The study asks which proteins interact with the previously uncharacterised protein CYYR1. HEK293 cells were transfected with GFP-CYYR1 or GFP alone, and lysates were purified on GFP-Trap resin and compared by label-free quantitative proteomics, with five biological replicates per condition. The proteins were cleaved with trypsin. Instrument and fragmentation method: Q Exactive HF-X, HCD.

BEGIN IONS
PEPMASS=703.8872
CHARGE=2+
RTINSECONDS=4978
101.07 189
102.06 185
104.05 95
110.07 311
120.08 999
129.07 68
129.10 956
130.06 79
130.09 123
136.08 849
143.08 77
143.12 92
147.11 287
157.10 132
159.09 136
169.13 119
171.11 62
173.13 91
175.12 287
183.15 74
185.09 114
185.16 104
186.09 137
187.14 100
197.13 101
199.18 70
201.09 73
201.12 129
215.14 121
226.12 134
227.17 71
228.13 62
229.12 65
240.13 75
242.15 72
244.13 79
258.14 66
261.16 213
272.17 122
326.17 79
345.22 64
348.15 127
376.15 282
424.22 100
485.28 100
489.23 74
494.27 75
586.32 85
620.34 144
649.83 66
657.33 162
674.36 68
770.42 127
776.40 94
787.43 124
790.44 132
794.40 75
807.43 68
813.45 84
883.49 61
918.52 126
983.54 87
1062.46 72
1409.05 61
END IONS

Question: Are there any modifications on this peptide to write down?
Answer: Yes. Mods: acetylation on the N-terminus.

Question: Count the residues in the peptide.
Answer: Length: 12 residues.

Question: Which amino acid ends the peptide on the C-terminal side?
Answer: Lysine [K].

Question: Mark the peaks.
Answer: 147.11 -> y1+ +K; 261.16 -> y2+ +N; 424.22 -> y3+ +Y; 620.34 -> y5+ +PV; 790.44 -> y7+ +GL; 376.15 -> b3+ +(ac)-ADF; 489.23 -> b4+ +L; 674.36 -> b6+ +KG; 787.43 -> b7+ +L; 983.54 -> b9+ +PV; 129.10 -> y1-H2O+; 130.09 -> y1-NH3+; 244.13 -> y2-NH3+; 657.33 -> b6-NH3+; 770.42 -> b7-NH3+; 201.09 -> a2+; 348.15 -> a3+; 143.12 -> int GL-CO; 169.13 -> int PV-CO; 171.11 -> int GL; 197.13 -> int PV; 120.08 -> Imm-F; 136.08 -> Imm-Y

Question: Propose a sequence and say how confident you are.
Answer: (ac)-ADFLKGLPVYNK (firm)